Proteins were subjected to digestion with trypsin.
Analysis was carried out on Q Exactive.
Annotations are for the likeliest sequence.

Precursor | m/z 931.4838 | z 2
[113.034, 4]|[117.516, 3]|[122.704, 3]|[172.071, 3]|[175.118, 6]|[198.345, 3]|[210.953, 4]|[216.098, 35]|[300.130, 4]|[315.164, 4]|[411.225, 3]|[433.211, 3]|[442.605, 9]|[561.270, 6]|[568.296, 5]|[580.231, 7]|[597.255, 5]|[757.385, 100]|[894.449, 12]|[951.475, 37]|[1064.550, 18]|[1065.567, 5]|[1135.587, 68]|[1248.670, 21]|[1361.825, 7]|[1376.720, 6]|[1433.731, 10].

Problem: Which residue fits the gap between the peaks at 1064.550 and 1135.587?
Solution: The separation is 71.037, consistent with alanine (A) at residue mass 71.037.

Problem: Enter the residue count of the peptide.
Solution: 20 residues in total.

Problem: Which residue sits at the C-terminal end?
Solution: The residue is arginine (R).

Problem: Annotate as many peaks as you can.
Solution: y1 175.118 | y4 433.211 | y6 561.270 | y8 757.385 | y9 894.449 | y10 951.475 | y11 1064.550 | y12 1135.587 | y12^2 568.296 | y13 1248.670 | y15 1376.720 | y16 1433.731 | b2 216.098 | b3 315.164 | b7-17 597.255 | internal-NG 172.071 | internal-NGGA 300.130

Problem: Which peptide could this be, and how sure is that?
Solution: TNVNGGAIALGHPVGASGNR - high

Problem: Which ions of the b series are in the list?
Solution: b2 and b3.

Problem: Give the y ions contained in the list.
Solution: y1, y4, y6, y8, y9, y10, y11, y12, y13, y15 and y16.

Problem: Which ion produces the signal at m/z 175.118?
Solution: m/z 175.118 is y1: the last residue (R), charge 1+.